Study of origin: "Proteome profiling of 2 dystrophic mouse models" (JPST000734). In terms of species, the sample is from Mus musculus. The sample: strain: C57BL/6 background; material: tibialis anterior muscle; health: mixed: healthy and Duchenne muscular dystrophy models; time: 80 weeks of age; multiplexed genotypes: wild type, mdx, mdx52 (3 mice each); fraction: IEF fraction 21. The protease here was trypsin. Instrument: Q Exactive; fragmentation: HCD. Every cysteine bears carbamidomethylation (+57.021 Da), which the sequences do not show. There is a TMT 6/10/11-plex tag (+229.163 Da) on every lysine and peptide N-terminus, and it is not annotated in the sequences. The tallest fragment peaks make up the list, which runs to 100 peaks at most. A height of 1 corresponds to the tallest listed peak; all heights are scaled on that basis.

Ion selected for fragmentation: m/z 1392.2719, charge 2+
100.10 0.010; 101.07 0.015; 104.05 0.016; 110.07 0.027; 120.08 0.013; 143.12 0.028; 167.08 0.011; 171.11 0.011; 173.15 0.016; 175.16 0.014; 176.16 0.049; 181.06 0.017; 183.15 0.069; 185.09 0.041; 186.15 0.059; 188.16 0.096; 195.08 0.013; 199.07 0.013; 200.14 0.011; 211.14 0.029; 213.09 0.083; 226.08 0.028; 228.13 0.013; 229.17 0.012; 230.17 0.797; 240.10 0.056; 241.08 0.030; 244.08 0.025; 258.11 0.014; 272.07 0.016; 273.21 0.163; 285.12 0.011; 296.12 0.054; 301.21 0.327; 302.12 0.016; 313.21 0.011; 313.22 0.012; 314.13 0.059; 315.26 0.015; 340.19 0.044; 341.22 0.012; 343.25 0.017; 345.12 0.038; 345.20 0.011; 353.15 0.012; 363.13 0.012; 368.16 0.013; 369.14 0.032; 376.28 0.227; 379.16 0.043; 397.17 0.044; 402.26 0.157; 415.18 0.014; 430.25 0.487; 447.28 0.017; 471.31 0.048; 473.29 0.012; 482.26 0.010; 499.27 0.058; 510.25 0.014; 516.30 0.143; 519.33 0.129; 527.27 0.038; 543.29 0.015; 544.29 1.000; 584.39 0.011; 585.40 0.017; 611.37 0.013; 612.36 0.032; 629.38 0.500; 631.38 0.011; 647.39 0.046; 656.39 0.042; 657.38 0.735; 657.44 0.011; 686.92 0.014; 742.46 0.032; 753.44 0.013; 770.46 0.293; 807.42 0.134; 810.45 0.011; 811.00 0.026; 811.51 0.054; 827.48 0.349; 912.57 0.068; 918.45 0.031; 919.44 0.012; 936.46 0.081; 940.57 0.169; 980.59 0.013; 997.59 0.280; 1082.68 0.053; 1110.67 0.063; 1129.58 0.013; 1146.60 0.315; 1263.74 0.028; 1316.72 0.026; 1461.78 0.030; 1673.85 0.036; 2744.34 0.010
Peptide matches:
* AENIIGLGLPDTTIPIECQE(me)K, 0.90
Modified residues: methylation on E20; Molecular formula: C117[13C]8H209N27[15N]2O39S; Mass error: +3.6 ppm; Protein: Titin (Ttn, A2ASS6); Order not shown by the fragments: P10-D11, T12-I14, P15-I16
Marked peaks:
imm. Q	101.07
int. IG-CO	143.12
int. IG	171.11
int. LP-CO	183.15
int. PD-CO	185.09
int. NI-CO	200.14
int. LP	211.14
int. PD	213.09
int. NI	228.13
whole tag	230.17
a1	273.21
int. PDT-H2O	296.12
b1	301.21
int. PDT	314.13
int. PIE	340.19
int. NII	341.22
y1	376.28
a2	402.26
int. PDTT	415.18
b2	430.25
a3	516.30
y2	519.33
b3-NH3	527.27
b3	544.29
y3-H2O	629.38
y3	647.39
b4	657.38
a5	742.46
b5-NH3	753.44
b5	770.46
y4	807.42
b6-NH3	810.45
b6	827.48
a7	912.57
y5-H2O	918.45
y5-NH3	919.44
y5	936.46
b7	940.57
b8	997.59
a9	1082.68
b9	1110.67
y7-NH3	1129.58
y7	1146.60
y10	1461.78
y12	1673.85